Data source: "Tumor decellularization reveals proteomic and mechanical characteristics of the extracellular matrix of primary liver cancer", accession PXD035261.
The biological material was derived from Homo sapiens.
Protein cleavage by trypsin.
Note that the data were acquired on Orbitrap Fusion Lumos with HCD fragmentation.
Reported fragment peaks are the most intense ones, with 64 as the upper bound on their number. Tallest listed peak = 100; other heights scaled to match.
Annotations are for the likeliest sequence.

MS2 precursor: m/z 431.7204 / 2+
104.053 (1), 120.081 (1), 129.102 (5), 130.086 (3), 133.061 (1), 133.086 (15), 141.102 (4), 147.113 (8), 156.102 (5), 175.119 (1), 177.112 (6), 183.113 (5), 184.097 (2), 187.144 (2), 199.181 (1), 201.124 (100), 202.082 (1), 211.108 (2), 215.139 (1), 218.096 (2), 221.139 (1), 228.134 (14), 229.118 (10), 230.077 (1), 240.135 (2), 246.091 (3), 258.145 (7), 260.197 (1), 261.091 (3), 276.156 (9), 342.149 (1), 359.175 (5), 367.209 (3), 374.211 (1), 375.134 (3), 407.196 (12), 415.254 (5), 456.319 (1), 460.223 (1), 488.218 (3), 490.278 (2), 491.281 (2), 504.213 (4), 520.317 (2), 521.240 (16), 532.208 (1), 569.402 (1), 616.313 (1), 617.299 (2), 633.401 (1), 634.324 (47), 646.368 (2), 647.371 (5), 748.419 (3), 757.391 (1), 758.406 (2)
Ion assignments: 147.113 y1, 276.156 y2, 407.196 y3, 521.240 y4, 634.324 y5, 374.211 y6²⁺, 229.118 b2, 129.102 y1-H2O, 130.086 y1-NH3, 258.145 y2-H2O, 504.213 y4-NH3, 616.313 y5-H2O, 617.299 y5-NH3, 211.108 b2-H2O, 201.124 a2, 218.096 internal NM-CO, 228.134 internal LN, 246.091 internal NM, 261.091 internal ME, 359.175 internal LNM, 375.134 internal NME, 488.218 internal LNME, 104.053 imm. M
Peptide call: DILNMEK
ID confidence: 0.99
Modifications: none | Formula: C36H63N9O13S | Monoisotopic mass: 861.4266 Da | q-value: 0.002 | From protein: Carbamoyl-phosphate synthase [ammonia], mitochondrial (CPS1, P31327) | Position in protein: 883-889 | Species: Homo sapiens